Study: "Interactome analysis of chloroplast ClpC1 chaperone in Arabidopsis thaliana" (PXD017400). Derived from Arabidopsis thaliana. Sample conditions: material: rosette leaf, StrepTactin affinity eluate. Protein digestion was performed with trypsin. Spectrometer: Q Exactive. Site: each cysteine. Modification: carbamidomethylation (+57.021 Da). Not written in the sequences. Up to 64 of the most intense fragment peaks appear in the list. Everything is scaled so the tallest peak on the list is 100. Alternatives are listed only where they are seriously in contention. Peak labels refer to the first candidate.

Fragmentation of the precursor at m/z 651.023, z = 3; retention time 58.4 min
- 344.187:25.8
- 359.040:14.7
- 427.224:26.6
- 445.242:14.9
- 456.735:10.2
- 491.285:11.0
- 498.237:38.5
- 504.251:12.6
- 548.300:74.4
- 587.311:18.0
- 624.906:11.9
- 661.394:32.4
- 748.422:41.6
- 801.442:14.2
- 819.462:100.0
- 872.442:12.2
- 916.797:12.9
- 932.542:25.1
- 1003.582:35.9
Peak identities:
  491.285 y5
  548.300 y6 +G
  661.394 y7 +I
  748.422 y8 +S
  819.462 y9 +A
  932.542 y10 +L
  1003.582 y11 +A
  344.187 b3 +[Formyl]-TTL
  587.311 b6 +TAA
  801.442 b8 +LT
  427.224 b4-H2O
Call: [Formyl]-TTLTAALTM[Oxidation]ALASIGSSVAK
Certainty: 45%
Competing matches: T[Formyl]TLTAALTM[Oxidation]ALASIGSSVAK (confidence 20%); TT[Formyl]LTAALTM[Oxidation]ALASIGSSVAK (confidence 20%); TTLT[Formyl]AALTM[Oxidation]ALASIGSSVAK (confidence 5%)
Positional isomers that this scan does not fully resolve.
Precursor neutral mass: 1950.047 Da